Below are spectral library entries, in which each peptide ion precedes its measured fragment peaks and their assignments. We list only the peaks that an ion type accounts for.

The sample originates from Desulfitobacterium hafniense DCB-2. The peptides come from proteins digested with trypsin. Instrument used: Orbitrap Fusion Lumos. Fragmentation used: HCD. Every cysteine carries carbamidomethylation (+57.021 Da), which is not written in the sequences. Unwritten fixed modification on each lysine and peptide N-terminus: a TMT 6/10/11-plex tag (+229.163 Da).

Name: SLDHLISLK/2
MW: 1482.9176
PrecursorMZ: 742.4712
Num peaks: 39
110.07 8 imm(H)
223.16 4 HL-CO internal
230.17 44 intact tag
251.15 6 HL internal
253.09 6 DH internal
289.21 6 a1+
317.20 21 b1+
341.69 5 b4++
364.24 2 HLI internal
366.18 9 LDH internal
376.28 28 y1+
402.29 8 a2+
430.29 12 b2+
451.27 3 HLIS internal
479.26 3 LDHL internal
489.36 14 y2+
545.32 100 b3+
558.39 2 y3-H2O+
576.40 47 y3+
654.38 17 a4+
664.36 3 b4-H2O+
682.38 59 b4+
689.48 45 y4+
733.46 10 precursor-H2O++
767.47 12 a5+
777.45 3 b5-H2O+
795.46 42 b5+
802.56 22 y5+
880.55 5 a6+
908.54 26 b6+
939.62 34 y6+
967.58 3 a7+
977.57 11 b7-H2O+
995.58 8 b7+
1054.65 11 y7+
1080.67 2 a8+
1090.65 5 b8-H2O+
1108.66 3 b8+
1167.74 4 y8+
Certainty: 99%

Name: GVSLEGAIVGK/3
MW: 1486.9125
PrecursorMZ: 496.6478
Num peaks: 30
102.06 9 imm(E)
185.17 5 IV-CO internal
187.07 2 EG internal
213.16 1 IV internal
230.17 19 intact tag
243.14 2 LE internal
287.19 4 b1+
358.27 4 a2+
376.28 18 y1+
386.26 9 b2+
433.30 100 y2+
445.30 2 a3+
455.28 7 b3-H2O+
473.30 23 b3+
532.37 66 y3+
558.38 8 a4+
568.37 4 b4-H2O+
586.38 29 b4+
645.45 10 y4+
687.43 4 a5+
715.42 18 b5+
744.45 2 a6+
754.43 1 b6-H2O+
772.44 71 b6+
773.51 2 y6+
815.49 27 a7+
825.47 1 b7-H2O+
843.48 64 b7+
928.57 2 a8+
956.57 7 b8+
Certainty: 99%